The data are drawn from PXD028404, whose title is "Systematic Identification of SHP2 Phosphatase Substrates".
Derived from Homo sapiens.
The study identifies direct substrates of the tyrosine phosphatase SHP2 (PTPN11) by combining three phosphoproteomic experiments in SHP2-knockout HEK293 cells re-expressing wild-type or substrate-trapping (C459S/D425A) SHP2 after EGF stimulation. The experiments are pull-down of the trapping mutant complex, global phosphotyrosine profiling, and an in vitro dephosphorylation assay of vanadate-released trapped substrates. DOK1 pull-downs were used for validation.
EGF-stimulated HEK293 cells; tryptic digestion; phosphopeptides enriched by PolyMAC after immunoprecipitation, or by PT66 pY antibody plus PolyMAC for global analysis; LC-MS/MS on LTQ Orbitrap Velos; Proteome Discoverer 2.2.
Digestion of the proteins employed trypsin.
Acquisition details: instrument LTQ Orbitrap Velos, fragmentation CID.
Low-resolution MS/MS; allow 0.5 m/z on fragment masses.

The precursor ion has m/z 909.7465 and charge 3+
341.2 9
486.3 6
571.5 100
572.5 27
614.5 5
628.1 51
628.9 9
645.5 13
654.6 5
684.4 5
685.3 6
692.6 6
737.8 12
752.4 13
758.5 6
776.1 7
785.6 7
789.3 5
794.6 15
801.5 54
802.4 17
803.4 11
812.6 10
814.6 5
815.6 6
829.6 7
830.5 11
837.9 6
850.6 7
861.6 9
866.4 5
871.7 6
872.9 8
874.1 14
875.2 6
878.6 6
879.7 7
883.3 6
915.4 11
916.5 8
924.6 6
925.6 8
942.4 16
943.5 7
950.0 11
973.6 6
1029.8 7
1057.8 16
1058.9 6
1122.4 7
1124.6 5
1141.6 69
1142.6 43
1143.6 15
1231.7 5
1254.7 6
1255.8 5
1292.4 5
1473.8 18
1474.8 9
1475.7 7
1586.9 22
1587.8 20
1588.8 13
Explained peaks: 341.2 b4-NH3, 486.3 b5, 571.5 y9²⁺, 614.5 b7, 628.1 y10²⁺, 684.4 b8-NH3, 692.6 y11²⁺, 737.8 b16²⁺, 758.5 b9, 801.5 y6, 802.4 y6 M+1, 829.6 b10, 915.4 y7, 916.5 y7 M+1, 924.6 b11-H2O, 925.6 b11-NH3, 942.4 b11, 943.5 b11 M+1, 950.0 y16²⁺, 1029.8 b12, 1057.8 y19²⁺, 1124.6 y9-NH3, 1141.6 y9, 1142.6 y9 M+1, 1231.7 b14, 1254.7 y10, 1255.8 y10 M+1, 1473.8 b16, 1474.8 b16 M+1, 1586.9 b17, 1587.8 b17 M+1
Best match: GANDQGASGALSSDLELPENPY(ph)SQVK (0.90)
PTMs: phosphorylation on Y22; Molecular formula: C111H176N31O47P; Calculated mass: 2726.2072 Da; Precursor error: +3.8 ppm; Matched intensity: 66%; Cleavages seen: 12 of 25; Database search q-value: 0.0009